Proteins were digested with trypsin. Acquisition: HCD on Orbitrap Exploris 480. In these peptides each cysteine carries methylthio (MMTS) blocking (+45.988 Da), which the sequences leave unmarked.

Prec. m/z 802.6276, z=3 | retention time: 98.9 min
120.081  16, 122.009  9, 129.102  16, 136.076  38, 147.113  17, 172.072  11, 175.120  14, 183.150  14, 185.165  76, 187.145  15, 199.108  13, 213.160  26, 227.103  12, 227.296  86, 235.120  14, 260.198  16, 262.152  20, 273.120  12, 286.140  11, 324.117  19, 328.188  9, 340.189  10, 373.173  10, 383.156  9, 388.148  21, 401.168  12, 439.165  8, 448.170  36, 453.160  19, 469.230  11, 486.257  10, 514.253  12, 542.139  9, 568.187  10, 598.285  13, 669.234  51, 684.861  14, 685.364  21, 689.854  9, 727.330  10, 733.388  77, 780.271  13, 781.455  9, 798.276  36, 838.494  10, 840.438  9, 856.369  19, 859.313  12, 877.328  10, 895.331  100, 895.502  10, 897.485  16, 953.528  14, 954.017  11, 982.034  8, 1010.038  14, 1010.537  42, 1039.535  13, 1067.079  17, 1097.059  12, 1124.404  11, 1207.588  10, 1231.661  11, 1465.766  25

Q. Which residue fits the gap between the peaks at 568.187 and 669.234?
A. That is a gap of 101.047, so it matches threonine (T) (residue mass 101.048).

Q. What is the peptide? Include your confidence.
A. {"AGGSDPLEEYCNDNPETDECR": 0.99}

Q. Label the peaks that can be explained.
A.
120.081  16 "?", 122.009  9 "?", 129.102  16 "?", 136.076  38 "Imm-Y", 147.113  17 "?", 172.072  11 "?", 175.120  14 "y1", 183.150  14 "?", 185.165  76 "?", 187.145  15 "?", 199.108  13 "?", 213.160  26 "?", 227.103  12 "?", 227.296  86 "?", 235.120  14 "?", 260.198  16 "?", 262.152  20 "?", 273.120  12 "b4", 286.140  11 "?", 324.117  19 "y2", 328.188  9 "?", 340.189  10 "internal PLE", 373.173  10 "?", 383.156  9 "?", 388.148  21 "b5", 401.168  12 "?", 439.165  8 "y7-H2O^2+", 448.170  36 "y7^2+", 453.160  19 "y3", 469.230  11 "internal PLEE", 486.257  10 "?", 514.253  12 "?", 542.139  9 "internal YCND", 568.187  10 "y4", 598.285  13 "b7", 669.234  51 "y5", 684.861  14 "?", 685.364  21 "?", 689.854  9 "?", 727.330  10 "b8", 733.388  77 "?", 780.271  13 "y6-H2O", 781.455  9 "?", 798.276  36 "y6", 838.494  10 "?", 840.438  9 "?", 856.369  19 "b9", 859.313  12 "?", 877.328  10 "y7-H2O", 895.331  100 "y7", 895.502  10 "?", 897.485  16 "?", 953.528  14 "?", 954.017  11 "?", 982.034  8 "?", 1010.038  14 "?", 1010.537  42 "?", 1039.535  13 "?", 1067.079  17 "?", 1097.059  12 "?", 1124.404  11 "y9", 1207.588  10 "?", 1231.661  11 "?", 1465.766  25 "?"